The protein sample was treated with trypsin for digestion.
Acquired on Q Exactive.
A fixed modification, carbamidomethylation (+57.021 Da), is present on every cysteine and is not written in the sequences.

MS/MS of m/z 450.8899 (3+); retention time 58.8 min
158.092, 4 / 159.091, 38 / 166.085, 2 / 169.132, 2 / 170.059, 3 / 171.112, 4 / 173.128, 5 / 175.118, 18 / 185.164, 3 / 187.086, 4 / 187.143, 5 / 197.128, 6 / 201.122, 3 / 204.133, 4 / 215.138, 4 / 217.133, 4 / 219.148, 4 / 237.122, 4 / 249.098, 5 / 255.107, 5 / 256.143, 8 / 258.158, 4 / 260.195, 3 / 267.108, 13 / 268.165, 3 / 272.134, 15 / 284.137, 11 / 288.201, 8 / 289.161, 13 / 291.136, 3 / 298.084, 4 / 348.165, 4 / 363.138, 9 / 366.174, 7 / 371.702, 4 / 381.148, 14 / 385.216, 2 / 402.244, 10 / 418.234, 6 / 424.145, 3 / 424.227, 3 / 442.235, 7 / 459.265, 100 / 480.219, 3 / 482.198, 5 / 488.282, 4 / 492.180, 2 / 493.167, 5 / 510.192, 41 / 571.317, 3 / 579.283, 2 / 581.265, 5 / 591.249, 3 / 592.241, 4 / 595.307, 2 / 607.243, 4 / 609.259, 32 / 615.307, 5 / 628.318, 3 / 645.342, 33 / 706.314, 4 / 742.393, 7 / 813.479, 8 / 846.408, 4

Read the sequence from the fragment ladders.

The precursor ion (m/z 450.8899, charge 3+) has a neutral mass of 1349.648 Da.

y ladder (C-terminus first), start = water + proton (19.018):
y1 175.118: +156.100 = R
y2 289.161: +114.043 = N
y3 402.244: +113.083 = L/I
y4 459.265: +57.021 = G
y5 645.342: +186.077 = W
y6 742.393: +97.051 = P
Step from the last y ion to MH+: 608.26 = unidentified residues

Take a proton (1.007) as the start and read the b series from the N-terminus:
b(n) 381.148: +380.141 = unidentified residues
b(n) 510.192: +129.044 = E
b(n) 609.259: +99.067 = V
b(n) 706.314: +97.055 = P

Result: [380.141 Da]EVPWGLNR, incomplete where a mass is shown. L stands for leucine or isoleucine, which have the same mass.

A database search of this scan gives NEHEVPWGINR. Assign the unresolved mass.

380.141 Da is NEH, whose residues add up to 380.144.
Calculated mass 1349.648 Da; observed 1349.648 Da.

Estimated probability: 99%
Explained peaks: 158.092 y1-NH3+, 159.091 imm. W, 169.132 VP-CO internal, 171.112 GI internal, 175.118 y1+, 197.128 VP internal, 249.098 EH-H2O internal, 256.143 PW-CO internal, 267.108 EH internal, 272.134 y2-NH3+, 284.137 PW internal, 289.161 y2+, 348.165 HEV-H2O internal, 363.138 b3-H2O+, 366.174 HEV internal, 371.702 y6++, 381.148 b3+, 385.216 y3-NH3+, 402.244 y3+, 442.235 y4-NH3+, 459.265 y4+, 482.198 a4+, 492.180 b4-H2O+, 493.167 b4-NH3+, 510.192 b4+, 581.265 a5+, 591.249 b5-H2O+, 609.259 b5+, 628.318 y5-NH3+, 645.342 y5+, 706.314 b6+, 742.393 y6+